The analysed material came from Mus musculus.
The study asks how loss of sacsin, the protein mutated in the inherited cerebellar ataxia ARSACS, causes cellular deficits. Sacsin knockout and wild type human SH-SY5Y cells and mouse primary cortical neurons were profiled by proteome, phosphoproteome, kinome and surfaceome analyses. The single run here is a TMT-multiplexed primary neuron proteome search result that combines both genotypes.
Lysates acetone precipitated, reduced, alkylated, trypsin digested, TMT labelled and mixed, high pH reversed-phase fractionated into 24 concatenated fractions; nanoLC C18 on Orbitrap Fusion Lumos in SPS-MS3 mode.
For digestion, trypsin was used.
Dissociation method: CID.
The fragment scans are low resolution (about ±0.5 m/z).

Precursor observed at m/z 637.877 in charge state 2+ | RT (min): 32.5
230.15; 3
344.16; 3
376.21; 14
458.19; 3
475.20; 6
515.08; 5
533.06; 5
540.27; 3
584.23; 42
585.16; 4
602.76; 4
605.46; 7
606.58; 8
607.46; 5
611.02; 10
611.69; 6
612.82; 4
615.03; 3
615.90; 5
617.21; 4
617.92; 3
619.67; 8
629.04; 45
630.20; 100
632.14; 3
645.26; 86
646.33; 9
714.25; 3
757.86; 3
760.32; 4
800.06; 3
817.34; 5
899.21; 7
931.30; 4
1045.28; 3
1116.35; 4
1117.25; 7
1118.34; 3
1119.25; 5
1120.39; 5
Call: [+229.1629]-NNGN[+0.9840]GLVK[+229.1629] - 99%
PTMs: a TMT 6/10/11-plex tag on the N-terminus, deamidation on N4 and a TMT 6/10/11-plex tag on K8; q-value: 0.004; Measured neutral mass: 1273.739 Da
Peak assignments:
m/z 376.21: y1 +K[+229.1629]
m/z 475.20: y2 +V
m/z 645.26: y4 +GL
m/z 760.32: y5 +N[+0.9840]
m/z 817.34: y6 +G
m/z 931.30: y7 +N
m/z 344.16: b1 +[+229.1629]-N
m/z 515.08: b3 +NG
m/z 630.20: b4 +N[+0.9840]
m/z 899.21: b7 +GLV
m/z 629.04: p-H2O(2+)
m/z 646.33: y4 isotope